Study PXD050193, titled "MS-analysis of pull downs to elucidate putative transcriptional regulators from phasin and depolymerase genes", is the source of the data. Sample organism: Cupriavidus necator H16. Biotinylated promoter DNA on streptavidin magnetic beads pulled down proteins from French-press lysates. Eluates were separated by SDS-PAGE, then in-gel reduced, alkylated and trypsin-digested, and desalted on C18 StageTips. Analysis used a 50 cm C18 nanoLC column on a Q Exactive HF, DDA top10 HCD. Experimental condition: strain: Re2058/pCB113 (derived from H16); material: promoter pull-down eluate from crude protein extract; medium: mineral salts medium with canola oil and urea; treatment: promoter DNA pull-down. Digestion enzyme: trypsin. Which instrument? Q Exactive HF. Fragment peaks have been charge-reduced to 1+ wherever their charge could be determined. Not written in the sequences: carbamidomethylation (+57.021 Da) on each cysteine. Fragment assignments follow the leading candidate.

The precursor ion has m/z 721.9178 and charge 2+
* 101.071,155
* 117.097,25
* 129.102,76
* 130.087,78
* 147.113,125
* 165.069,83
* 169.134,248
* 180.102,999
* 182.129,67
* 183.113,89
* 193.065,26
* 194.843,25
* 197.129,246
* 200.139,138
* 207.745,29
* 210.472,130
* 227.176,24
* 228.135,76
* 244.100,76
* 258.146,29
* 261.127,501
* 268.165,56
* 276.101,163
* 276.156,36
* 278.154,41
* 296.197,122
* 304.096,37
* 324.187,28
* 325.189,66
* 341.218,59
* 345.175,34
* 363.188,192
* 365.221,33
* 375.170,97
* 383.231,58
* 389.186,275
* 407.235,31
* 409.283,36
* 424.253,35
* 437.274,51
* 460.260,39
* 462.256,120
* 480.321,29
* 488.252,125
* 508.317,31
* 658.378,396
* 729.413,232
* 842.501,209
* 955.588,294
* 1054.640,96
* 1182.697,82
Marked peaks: y1 = 147.113, y2 = 276.156, y3 = 363.188, y4 = 462.256, y6 = 658.378, y7 = 729.413, y8 = 842.501, y9 = 955.588, y10 = 1054.640, y11 = 1182.697, b2 = 261.127, b3 = 389.186, b4 = 488.252, y1-H2O = 129.102, y1-NH3 = 130.087, y2-H2O = 258.146, y3-H2O = 345.175, b2-CH4SO = 197.129, b3-CH4SO = 325.189, b4-CH4SO = 424.253, a4 = 460.260, internal QV-CO = 200.139, internal LL = 227.176, internal QV = 228.135, internal APV = 268.165, internal M(ox)Q = 276.101, internal PVV = 296.197, internal QVL = 341.218, internal M(ox)QV = 375.170, internal PVVS = 383.231, immonium Q = 101.071
Top hit: LM(ox)QVLLAPVVSEK, 99%
Molecular formula: C65H115N15O19S
Calculated monoisotopic mass: 1441.8214 Da
Error: -0.3 ppm
Bonds covered: 10 of 12
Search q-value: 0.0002
Residues whose order the peaks leave open: L1-M2, P8-V9